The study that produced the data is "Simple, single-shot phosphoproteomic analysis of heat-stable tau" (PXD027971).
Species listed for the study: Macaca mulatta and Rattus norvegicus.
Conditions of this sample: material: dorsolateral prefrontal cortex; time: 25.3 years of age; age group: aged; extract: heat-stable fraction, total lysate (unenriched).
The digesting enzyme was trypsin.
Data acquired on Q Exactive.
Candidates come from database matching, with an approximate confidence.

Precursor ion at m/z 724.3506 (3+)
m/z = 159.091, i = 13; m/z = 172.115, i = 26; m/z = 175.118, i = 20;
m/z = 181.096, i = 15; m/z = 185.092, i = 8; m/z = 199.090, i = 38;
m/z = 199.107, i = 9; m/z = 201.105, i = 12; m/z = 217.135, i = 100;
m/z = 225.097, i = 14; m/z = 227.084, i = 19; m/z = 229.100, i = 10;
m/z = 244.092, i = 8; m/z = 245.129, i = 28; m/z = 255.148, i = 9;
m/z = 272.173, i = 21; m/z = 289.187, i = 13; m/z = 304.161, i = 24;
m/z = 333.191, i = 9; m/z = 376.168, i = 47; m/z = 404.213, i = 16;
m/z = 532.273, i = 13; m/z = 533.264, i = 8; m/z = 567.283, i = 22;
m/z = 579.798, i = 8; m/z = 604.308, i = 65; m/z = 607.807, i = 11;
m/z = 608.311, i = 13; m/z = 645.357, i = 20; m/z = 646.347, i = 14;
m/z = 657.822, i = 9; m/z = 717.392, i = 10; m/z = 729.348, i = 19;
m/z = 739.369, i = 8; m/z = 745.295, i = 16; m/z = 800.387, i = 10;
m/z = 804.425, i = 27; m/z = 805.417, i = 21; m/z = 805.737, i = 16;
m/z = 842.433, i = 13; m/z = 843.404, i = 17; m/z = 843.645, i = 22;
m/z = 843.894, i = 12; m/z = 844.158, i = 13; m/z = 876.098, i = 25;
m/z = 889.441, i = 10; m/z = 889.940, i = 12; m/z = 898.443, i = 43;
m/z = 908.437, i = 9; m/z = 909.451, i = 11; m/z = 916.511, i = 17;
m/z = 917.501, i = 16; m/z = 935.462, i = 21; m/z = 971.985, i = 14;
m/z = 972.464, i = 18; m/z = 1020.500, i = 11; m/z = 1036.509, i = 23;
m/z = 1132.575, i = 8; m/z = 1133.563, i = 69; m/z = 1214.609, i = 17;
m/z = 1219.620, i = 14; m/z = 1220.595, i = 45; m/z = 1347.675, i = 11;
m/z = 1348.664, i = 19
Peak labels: a2 201.11 | b2 229.10 | y3 289.19 | b3 376.17 | y4 404.21 | y5 532.27 | y6 645.36 | y16²⁺ 800.39 | y18-H2O²⁺ 889.44 | y18-NH3²⁺ 889.94 | y18²⁺ 898.44 | y9 916.51 | y19²⁺ 971.99 | y20²⁺ 1020.50 | y11 1132.58 | y12 1219.62 | y14 1347.68
Peptide: MPFPVN[+0.9840]HGASSEGTLLQDAAK (0.95)
PTMs: deamidation on N6
Error: -3.0 ppm
Backbone bonds with an ion: 12 of 20
Order taken from the database: P4-V5, N6-H7, G8-A9, S11-E12, G13-L15, A19-K21